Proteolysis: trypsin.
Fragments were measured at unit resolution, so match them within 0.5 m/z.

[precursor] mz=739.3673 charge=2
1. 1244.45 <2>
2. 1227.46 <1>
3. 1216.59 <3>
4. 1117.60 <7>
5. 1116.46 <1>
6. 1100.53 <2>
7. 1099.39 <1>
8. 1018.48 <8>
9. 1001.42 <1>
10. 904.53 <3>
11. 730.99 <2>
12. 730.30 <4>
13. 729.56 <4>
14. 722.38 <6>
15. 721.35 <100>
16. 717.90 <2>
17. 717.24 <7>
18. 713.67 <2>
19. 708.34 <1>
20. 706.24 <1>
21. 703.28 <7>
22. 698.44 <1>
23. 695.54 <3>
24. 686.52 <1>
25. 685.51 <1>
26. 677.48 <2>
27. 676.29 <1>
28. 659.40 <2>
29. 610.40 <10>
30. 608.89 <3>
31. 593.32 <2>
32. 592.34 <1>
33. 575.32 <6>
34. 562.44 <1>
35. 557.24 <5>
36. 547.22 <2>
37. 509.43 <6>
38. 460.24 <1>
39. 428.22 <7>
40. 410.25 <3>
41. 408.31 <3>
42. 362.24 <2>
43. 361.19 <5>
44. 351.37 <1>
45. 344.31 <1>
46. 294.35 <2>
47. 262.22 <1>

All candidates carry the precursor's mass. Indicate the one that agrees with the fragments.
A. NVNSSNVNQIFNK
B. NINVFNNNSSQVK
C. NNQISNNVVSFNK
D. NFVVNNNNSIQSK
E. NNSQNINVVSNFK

NFVVNNNNSIQSK, choice D. Matched fragment ions of the b and y series: 2 for A, 0 for B, 2 for C, 14 for D and 2 for E.

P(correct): 90%
Assignments: 361.19 (b3), 557.24 (b5-17), 608.89 (y11^2+), 730.30 (prec-18^2+), 904.53 (y8), 1018.48 (y9), 1100.53 (y10-17), 1117.60 (y10)